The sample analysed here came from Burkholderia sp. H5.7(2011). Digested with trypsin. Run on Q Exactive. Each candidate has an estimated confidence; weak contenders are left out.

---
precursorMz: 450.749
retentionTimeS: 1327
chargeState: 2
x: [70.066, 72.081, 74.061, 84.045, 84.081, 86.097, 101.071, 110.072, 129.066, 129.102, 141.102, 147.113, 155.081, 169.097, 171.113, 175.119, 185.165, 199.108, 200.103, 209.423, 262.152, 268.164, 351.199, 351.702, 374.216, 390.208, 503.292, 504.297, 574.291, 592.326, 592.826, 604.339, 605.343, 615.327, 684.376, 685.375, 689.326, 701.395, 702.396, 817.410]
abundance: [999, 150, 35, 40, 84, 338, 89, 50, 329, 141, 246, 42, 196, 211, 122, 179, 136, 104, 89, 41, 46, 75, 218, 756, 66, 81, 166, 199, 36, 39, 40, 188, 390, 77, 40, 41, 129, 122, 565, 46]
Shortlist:
  AGAPTLQSR (prob. 99%)
Mods: none; Monoisotopic mass: 899.4825 Da; Measured neutral mass: 899.483 Da
Assignments: 175.119 (y1) | 262.152 (y2) | 390.208 (y3) | 503.292 (y4) | 604.339 (y5) | 701.395 (y6) | 351.199 (y6^2+) | 129.066 (b2) | 200.103 (b3) | 101.071 (a2) | 141.102 (int(AP-CO)) | 169.097 (int(AP)) | 171.113 (int(PT-CO)) | 199.108 (int(PT)) | 70.066 (imm P) | 74.061 (imm T) | 84.045 (imm Q-NH3) | 86.097 (imm L/I)